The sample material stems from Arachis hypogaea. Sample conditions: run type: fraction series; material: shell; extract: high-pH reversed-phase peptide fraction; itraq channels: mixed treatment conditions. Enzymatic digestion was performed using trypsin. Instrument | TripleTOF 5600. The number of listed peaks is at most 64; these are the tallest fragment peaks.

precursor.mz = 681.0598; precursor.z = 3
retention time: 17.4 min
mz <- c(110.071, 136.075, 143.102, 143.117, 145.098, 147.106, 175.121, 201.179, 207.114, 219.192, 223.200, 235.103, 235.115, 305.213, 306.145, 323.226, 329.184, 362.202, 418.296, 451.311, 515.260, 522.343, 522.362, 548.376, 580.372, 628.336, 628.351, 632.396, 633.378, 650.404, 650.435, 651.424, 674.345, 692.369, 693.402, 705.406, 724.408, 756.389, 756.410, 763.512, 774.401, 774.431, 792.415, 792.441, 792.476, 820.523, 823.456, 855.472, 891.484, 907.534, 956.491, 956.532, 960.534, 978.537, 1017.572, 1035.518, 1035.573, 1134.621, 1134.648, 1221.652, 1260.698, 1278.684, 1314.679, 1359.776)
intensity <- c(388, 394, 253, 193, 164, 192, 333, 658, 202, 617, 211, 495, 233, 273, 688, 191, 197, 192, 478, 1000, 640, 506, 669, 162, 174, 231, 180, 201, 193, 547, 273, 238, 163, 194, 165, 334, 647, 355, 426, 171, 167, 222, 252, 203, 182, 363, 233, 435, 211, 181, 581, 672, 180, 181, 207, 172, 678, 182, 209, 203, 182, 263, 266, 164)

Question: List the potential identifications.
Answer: [iTRAQ8plex]-LTEGSVSGVSGIQAK[iTRAQ8plex], 99%

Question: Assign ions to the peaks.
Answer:
305.213	whole tag
418.296	b1+
451.311	y1+
522.362	y2+
633.378	y3-NH3+
650.404	y3+
705.406	b4+
763.512	y4+
774.431	b5-H2O+
792.441	b5+
820.523	y5+
907.534	y6+
960.534	b7-H2O+
978.537	b7+
1017.572	b8-H2O+
1035.573	b8+
1134.621	b9+
1221.652	b10+
1260.698	b11-H2O+
1278.684	b11+

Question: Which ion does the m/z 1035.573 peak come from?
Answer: The m/z 1035.573 peak is b8+, meaning the first 8 residues (LTEGSVSG), charge 1+.

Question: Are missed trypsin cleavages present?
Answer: There are none.